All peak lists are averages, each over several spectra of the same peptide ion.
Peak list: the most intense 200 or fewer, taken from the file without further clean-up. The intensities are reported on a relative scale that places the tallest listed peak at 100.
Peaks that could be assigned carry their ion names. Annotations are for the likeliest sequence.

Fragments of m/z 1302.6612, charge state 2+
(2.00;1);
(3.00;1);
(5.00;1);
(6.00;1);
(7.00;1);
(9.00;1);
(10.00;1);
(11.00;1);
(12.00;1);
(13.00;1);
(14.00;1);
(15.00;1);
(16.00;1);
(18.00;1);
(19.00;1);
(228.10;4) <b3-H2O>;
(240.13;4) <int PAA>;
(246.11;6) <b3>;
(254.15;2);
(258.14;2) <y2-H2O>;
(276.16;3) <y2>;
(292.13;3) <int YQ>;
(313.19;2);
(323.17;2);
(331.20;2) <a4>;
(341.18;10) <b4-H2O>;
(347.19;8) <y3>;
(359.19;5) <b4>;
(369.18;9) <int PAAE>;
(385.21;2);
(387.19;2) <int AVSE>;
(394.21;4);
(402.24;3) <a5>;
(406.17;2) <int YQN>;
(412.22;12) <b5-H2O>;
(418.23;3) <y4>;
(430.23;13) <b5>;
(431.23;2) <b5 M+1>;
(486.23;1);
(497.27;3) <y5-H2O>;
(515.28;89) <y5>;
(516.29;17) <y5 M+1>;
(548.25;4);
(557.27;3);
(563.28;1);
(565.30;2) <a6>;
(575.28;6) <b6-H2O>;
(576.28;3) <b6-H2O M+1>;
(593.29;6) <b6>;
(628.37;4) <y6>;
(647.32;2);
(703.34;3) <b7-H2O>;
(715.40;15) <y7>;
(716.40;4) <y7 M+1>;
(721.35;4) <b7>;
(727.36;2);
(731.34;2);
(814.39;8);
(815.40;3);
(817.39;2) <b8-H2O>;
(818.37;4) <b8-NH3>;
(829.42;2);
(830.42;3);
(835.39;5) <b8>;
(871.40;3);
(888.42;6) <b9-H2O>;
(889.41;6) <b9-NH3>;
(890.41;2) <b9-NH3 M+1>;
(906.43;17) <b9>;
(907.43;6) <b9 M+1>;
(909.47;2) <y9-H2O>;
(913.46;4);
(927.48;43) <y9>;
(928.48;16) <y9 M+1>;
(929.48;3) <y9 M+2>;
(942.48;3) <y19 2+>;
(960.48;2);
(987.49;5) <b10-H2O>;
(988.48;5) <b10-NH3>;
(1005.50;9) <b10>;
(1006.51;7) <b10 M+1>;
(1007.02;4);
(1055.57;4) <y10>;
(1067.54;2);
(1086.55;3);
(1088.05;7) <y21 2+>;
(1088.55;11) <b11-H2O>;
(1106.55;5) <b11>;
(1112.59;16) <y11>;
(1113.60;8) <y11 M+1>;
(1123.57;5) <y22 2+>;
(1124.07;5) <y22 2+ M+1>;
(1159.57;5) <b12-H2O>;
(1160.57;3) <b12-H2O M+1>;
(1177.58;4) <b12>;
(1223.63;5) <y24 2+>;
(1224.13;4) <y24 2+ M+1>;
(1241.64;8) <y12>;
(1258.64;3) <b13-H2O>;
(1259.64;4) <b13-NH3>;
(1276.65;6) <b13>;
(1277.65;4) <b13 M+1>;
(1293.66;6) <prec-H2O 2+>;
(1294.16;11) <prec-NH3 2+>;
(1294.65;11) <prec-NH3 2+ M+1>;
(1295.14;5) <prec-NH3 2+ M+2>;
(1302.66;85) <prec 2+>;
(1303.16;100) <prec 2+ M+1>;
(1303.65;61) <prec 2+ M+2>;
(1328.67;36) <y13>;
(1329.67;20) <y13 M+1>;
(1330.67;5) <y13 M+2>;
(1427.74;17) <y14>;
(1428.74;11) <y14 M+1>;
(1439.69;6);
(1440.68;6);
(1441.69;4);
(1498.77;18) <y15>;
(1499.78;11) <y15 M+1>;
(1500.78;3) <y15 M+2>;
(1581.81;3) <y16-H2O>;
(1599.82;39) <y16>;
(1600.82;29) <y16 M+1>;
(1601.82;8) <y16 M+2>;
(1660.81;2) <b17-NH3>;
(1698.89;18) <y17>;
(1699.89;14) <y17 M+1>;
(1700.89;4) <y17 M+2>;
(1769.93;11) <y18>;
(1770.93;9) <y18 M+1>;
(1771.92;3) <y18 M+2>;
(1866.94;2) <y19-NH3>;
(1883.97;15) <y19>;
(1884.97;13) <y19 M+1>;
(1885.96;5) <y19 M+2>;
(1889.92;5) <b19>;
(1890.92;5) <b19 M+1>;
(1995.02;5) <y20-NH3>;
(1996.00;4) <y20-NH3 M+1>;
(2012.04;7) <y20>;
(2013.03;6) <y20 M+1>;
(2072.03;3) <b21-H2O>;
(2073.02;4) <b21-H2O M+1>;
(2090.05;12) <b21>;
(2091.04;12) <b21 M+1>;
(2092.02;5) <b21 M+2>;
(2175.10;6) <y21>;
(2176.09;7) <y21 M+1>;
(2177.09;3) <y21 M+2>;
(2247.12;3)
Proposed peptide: SASLAYQNAVTAVSEGKPDSIPAAEK (confident, 99%)
Mods: none
Formula: C112H182N30O41
Calculated monoisotopic mass: 2603.3079 Da
Share of listed intensity explained: 93%
Cleavages seen: 22 of 25
Source protein: Ancillary SecYEG translocon subunit (yfgM, P76576)
Species: Escherichia coli

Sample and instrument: Source species: Escherichia coli. For these spectra the fragmentation method was HCD.